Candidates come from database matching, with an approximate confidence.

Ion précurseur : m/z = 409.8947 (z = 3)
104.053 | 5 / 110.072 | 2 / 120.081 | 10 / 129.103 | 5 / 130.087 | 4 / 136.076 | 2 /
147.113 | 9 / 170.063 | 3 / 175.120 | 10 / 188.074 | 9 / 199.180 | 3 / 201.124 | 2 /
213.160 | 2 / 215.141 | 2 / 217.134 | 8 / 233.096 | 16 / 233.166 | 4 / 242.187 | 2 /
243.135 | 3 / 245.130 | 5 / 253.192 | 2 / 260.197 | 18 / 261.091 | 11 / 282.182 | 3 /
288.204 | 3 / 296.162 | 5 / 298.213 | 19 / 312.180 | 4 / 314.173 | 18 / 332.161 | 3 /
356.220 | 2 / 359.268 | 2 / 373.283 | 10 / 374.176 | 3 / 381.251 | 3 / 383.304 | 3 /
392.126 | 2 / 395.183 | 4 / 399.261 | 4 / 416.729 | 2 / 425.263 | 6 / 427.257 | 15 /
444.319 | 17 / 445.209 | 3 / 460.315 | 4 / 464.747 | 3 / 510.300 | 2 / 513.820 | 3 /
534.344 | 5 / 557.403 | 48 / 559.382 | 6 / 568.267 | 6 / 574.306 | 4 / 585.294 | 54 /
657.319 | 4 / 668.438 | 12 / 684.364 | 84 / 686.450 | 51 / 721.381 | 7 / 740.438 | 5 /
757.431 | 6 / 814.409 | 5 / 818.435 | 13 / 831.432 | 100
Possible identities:
  VLSPFVC(+57.02)LHR (confident, 99%)
Modified residues: carbamidomethylation on C7
Chemical formula: C56H90N16O13S
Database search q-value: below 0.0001
Organism: Toxoplasma gondii
Residues whose order the peaks leave open: V1-L2
Fragment matches:
mz,ion
110.072,Imm-H
120.081,Imm-F
175.120,y1
201.124,internal LS
213.160,b2
217.134,internal PF-CO
245.130,internal PF
282.182,b3-H2O
312.180,y2
332.161,internal SPF
425.263,y3
464.747,y7++
568.267,y4-NH3
585.294,y4
684.364,y5
814.409,y6-NH3
831.432,y6
Probably co-isolated: MELALIK (2+, m/z 409.25): y1 147.113, y2 260.197, b2 261.091, y3 373.283, b3 374.176, y4 444.319, y5 557.403, y6 686.450

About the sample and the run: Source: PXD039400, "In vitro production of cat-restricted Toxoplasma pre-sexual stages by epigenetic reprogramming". The study's record names Homo sapiens and Toxoplasma gondii RH. Experimental condition: strain: RH AP2XII-1 mAID / AP2XI-2 mAID; material: infected human foreskin fibroblast cells; genotype: AP2XII-1 and AP2XI-2 conditional double knockdown (auxin-inducible degron); treatment: indole-3-acetic acid (AP2 depletion); time: 48 h; medium: DMEM with 10% fetal bovine serum. Protein digestion was performed with trypsin. The spectra were recorded on Q Exactive HF.